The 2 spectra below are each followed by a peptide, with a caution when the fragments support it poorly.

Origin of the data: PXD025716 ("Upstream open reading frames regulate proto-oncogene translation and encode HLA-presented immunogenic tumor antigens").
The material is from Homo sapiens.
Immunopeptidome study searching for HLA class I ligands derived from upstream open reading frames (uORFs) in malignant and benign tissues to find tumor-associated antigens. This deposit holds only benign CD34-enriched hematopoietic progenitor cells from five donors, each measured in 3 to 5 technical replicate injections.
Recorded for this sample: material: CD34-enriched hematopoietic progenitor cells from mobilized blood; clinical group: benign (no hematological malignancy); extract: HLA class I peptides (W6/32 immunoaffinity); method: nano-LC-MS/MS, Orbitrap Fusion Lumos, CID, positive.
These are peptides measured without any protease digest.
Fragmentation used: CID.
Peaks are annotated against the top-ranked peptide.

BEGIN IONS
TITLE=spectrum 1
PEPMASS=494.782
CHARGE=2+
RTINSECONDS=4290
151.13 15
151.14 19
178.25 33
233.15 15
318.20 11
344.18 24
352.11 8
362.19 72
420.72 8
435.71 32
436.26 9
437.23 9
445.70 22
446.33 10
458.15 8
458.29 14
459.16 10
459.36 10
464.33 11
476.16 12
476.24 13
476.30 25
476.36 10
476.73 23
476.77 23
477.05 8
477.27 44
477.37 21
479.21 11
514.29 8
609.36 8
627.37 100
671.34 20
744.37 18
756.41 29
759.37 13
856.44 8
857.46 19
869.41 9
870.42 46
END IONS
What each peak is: [(233.15, "y2"), (362.19, "y3"), (514.29, "b5"), (627.37, "b6"), (756.41, "b7"), (857.46, "b8"), (344.18, "y3-18"), (744.37, "y7-18"), (609.36, "b6-18")]
Match: ILSEALETL, probability 0.75
Precursor neutral mass: 987.549 Da

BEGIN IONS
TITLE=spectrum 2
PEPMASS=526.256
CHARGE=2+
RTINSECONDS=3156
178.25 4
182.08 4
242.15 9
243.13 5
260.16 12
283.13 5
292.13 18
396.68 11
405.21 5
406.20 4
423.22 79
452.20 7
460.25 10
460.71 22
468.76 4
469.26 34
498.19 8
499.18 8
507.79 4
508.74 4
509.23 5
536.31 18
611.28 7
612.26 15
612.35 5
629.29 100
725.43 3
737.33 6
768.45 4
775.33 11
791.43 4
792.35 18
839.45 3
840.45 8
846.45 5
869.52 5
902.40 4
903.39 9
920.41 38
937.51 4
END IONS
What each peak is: [(260.16, "y2"), (423.22, "y3"), (536.31, "y4"), (629.29, "b6"), (792.35, "b7"), (920.41, "b8"), (242.15, "y2-18"), (243.13, "y2-17"), (405.21, "y3-18"), (406.20, "y3-17"), (498.19, "b5-18"), (499.18, "b5-17"), (611.28, "b6-18"), (612.26, "b6-17"), (775.33, "b7-17"), (902.40, "b8-18"), (903.39, "b8-17"), (292.13, "internal YQ")]
Match: TQDGNIYQL, probability 0.75; or QTDGNIYQL, probability 0.20
Precursor neutral mass: 1050.497 Da